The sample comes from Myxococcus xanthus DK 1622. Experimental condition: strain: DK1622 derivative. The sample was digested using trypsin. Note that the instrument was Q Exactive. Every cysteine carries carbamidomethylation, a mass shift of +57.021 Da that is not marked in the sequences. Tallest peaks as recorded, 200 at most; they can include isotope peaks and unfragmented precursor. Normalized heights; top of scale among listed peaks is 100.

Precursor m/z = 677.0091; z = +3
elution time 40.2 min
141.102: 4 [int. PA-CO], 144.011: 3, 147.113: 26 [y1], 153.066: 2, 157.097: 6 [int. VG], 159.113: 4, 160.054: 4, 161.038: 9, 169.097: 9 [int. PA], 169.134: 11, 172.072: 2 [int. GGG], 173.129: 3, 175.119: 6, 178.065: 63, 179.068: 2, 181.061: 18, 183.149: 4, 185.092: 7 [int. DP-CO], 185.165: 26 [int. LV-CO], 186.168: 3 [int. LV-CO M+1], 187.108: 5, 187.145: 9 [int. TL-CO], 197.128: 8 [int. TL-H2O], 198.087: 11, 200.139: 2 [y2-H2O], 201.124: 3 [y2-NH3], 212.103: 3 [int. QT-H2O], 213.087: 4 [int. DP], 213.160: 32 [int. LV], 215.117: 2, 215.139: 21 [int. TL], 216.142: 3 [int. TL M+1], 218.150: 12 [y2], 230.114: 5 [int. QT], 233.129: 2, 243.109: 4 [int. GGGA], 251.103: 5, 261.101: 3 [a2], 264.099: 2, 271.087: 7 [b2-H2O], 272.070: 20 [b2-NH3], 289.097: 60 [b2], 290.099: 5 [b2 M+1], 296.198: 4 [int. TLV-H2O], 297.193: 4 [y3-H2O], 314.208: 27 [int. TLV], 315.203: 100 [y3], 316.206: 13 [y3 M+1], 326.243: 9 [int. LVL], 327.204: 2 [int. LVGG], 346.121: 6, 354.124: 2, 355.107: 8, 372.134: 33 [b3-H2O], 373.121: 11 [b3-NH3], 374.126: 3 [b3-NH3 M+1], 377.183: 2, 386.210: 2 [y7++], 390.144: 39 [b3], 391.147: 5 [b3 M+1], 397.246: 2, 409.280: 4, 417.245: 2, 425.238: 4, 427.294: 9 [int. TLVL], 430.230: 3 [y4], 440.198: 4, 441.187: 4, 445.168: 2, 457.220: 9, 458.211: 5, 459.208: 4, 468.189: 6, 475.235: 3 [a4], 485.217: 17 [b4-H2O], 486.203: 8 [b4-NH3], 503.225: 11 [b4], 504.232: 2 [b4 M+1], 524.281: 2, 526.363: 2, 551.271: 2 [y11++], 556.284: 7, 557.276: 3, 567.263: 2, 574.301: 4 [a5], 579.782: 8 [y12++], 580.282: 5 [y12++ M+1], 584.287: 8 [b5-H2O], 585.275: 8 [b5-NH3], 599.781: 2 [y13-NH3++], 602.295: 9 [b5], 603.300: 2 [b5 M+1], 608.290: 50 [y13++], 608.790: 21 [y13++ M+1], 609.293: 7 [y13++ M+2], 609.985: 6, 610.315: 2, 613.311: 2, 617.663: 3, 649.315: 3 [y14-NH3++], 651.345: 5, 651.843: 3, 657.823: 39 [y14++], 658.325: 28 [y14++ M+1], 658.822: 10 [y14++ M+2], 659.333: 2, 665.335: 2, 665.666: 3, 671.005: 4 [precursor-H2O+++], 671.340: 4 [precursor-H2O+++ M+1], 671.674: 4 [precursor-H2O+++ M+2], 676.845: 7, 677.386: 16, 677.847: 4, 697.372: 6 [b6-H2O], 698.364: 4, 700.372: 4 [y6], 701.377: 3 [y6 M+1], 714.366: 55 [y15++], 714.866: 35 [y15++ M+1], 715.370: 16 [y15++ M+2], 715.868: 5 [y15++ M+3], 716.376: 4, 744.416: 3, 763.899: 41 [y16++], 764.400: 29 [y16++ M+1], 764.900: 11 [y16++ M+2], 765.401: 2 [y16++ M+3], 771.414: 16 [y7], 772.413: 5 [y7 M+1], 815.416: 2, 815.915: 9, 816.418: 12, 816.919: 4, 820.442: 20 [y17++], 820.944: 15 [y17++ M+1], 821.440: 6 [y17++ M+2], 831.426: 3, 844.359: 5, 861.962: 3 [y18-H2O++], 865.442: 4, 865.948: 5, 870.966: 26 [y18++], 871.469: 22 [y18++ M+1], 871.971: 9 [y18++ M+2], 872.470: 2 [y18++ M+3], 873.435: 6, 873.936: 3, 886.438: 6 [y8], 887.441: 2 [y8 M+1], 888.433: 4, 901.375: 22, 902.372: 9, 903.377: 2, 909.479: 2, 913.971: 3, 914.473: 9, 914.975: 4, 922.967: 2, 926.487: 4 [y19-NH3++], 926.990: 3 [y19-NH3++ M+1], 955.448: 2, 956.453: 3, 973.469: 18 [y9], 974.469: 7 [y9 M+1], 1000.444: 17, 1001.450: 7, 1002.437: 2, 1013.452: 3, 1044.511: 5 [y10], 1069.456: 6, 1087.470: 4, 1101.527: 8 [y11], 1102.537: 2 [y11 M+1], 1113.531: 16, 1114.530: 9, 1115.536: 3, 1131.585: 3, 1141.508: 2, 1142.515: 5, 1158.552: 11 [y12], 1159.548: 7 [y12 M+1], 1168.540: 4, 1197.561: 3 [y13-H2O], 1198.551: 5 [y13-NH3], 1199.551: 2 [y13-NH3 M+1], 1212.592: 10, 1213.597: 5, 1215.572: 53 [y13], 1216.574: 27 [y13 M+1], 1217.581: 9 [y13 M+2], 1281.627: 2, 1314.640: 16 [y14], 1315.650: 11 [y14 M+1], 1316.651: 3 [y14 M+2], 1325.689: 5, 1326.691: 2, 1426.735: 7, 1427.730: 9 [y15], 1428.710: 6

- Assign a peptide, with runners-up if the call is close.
  CQTLVLVGGGASDANRDPAK [0.99]

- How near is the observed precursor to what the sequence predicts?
  The calculated m/z comes out at 677.0092, for an error of -0.2 ppm.

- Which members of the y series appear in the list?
  y1, y2, y3, y4, y6, y7, y8, y9, y10, y11, y12, y13, y14, y15, y16, y17 and y18.